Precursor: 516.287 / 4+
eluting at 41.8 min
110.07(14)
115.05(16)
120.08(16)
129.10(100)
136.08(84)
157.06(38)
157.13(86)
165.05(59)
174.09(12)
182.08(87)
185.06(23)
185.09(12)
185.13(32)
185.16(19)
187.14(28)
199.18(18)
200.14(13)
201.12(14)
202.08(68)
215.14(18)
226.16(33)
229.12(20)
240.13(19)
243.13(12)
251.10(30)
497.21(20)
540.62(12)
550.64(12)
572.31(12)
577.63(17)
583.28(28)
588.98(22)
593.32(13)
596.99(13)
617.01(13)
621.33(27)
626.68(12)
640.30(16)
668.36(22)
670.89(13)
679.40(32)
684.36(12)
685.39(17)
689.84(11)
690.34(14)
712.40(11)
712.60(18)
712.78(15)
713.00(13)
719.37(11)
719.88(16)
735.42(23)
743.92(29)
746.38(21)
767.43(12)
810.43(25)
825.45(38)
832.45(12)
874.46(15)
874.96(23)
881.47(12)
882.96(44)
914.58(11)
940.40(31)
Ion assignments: 129.10 [y1-18] | 136.08 [immonium Y] | 157.13 [a2] | 185.13 [b2] | 200.14 [y3-17^2] | 550.64 [y14^3] | 588.98 [y15^3] | 626.68 [y16^3] | 670.89 [y12-17^2] | 679.40 [y12^2] | 735.42 [y13-17^2] | 743.92 [y13^2] | 825.45 [y14^2] | 874.46 [y15-17^2] | 882.96 [y15^2] | 914.58 [y8]
Assignment: ALIDYENSNKALDKARLK (0.90)
Molecular formula: C90H152N26O29
Calculated monoisotopic mass: 2061.1219 Da
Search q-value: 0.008
Taxon: Homo sapiens
Measured neutral mass: 2061.119 Da
Order taken from the database: A1-L2, N7-K10, A11-K18

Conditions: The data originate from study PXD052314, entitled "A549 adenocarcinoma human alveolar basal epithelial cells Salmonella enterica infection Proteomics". Species in the dataset: Escherichia coli and Homo sapiens. Sample conditions: strain: A549; material: cells. Protease: none. Setup: Orbitrap Exploris 480, HCD.